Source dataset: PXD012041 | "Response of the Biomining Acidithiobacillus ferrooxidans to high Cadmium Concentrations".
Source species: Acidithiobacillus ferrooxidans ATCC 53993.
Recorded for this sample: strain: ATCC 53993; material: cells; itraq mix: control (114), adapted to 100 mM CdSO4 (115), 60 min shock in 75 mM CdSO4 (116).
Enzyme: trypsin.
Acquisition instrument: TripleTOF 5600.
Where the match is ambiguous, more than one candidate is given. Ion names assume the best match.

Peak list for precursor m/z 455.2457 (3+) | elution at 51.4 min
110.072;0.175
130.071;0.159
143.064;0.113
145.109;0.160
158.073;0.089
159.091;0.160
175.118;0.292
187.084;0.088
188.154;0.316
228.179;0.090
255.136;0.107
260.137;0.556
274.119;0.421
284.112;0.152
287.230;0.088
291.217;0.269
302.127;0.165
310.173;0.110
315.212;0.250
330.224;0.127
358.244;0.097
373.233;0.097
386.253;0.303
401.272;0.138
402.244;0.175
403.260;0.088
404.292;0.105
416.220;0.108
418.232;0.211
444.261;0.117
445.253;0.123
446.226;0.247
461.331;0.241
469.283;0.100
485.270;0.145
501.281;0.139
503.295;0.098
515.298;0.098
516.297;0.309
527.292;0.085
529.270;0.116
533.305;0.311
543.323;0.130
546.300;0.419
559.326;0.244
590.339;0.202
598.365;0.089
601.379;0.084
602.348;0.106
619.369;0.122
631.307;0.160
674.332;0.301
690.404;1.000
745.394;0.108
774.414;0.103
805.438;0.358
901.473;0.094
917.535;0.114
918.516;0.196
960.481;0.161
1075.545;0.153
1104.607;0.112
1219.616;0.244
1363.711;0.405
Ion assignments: 175.118 y(1) +R, 619.369 y(4) +GK[iTRAQ4plex]D, 690.404 y(5) +A, 805.438 y(6) +D, 918.516 y(7) +L, 1104.607 y(8) +W, 260.137 b(1) +[iTRAQ4plex]-D, 446.226 b(2) +W, 674.332 b(4) +LD, 602.348 y(4)-NH3, 445.253 int. GK[iTRAQ4plex]D, 159.091 imm W, 145.109 intact tag
Possible identities:
1. [iTRAQ4plex]-DWLDAGK[iTRAQ4plex]DR: secure
Modifications: an iTRAQ 4-plex tag on the N-terminus and an iTRAQ 4-plex tag on K7 | Bond coverage: 6 of 8 | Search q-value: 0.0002 | Protein: Phosphoglycerate kinase (pgk, B5ERJ0) | Precursor neutral mass: 1362.715 Da | Residues whose order the peaks leave open: G6-D8